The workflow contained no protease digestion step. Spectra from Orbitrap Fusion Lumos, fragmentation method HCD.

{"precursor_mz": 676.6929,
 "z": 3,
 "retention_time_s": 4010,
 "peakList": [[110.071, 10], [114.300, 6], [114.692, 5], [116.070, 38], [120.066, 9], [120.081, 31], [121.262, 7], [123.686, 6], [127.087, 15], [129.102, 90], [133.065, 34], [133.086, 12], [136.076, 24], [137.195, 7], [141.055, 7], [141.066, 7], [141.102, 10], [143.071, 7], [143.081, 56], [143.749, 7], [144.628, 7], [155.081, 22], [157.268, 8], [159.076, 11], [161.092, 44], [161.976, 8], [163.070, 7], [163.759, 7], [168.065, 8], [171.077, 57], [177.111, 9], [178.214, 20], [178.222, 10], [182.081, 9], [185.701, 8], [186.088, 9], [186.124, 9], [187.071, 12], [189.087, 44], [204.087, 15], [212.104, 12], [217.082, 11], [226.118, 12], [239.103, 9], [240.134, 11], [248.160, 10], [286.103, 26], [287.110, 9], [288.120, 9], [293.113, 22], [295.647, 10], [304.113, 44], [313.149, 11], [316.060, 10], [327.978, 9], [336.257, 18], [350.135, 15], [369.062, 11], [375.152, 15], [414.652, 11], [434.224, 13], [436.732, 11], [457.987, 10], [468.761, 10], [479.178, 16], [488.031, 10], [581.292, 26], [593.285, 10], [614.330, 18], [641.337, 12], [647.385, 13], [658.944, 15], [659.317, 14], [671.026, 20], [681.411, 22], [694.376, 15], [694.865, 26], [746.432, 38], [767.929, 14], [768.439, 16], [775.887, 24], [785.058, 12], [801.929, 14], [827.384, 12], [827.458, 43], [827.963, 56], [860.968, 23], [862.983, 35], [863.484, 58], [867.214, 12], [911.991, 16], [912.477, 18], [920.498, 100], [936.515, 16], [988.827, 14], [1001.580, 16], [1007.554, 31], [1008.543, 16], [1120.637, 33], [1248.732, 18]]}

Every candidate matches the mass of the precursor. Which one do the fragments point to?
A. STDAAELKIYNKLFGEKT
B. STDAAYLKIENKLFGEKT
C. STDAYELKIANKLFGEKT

The peptide is STDAYELKIANKLFGEKT (C). Matched b and y fragment ions: 13 for A, 13 for B and 17 for C.

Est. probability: 99%
Fragment assignments: 120.066 y1, 248.160 y2, 434.224 y4, 581.292 y5, 694.376 y6, 936.515 y8, 468.761 y8(2+), 1007.554 y9, 1120.637 y10, 1248.732 y11, 681.411 y12(2+), 827.458 y14(2+), 862.983 y15(2+), 920.498 y16(2+), 189.087 b2, 304.113 b3, 375.152 b4, 116.070 y2-17(2+), 911.991 y16-17(2+), 171.077 b2-18, 286.103 b3-18, 161.092 a2, 288.120 int(TDA), 350.135 int(DAY), 479.178 int(DAYE), 120.081 Imm-F, 136.076 Imm-Y, 827.963 y14(2+) 13C, 863.484 y15(2+) 13C